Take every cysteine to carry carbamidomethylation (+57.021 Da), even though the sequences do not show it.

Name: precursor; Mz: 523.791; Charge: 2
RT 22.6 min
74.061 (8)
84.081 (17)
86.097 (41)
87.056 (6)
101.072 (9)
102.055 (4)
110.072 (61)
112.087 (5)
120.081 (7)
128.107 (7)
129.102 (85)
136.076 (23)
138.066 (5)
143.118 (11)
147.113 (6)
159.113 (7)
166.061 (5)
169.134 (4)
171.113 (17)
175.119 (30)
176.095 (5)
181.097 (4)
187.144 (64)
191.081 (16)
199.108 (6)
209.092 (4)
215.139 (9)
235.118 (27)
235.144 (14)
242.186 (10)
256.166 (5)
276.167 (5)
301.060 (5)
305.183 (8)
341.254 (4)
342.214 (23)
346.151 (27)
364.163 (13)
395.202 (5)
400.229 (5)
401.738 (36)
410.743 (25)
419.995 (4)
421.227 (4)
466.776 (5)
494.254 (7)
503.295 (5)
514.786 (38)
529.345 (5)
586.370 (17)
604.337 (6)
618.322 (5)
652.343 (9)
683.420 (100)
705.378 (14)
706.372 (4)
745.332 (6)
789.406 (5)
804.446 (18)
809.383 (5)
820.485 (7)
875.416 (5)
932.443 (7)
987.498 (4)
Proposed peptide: EPHPGGILAR - 0.99
Modifications: none; Protein: Uncharacterized protein (FRAAL6094, Q0RCV6); Residues: 51-60; Taxon: Frankia alni; Observed mass: 1045.567 Da; Residues the ladder does not order: E1-P2, G6-A9
Marked peaks: 175.12: y1; 529.35: y5; 586.37: y6; 683.42: y7; 342.21: y7^2+; 820.49: y8; 410.74: y8^2+; 364.16: b3; 209.09: b2-H2O; 346.15: b3-H2O; 102.06: a1; 199.11: a2; 514.79: parent-H2O^2+; 143.12: internal GI-CO; 171.11: internal GI; 235.12: internal PH; 86.10: immonium L/I; 110.07: immonium H; 112.09: immonium R-NH3

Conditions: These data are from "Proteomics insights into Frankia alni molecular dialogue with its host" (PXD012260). The origin of the sample is Frankia alni ACN14a. Recorded for this sample: strain: ACN14a. Protease for the digest: trypsin. The instrument used was Q Exactive.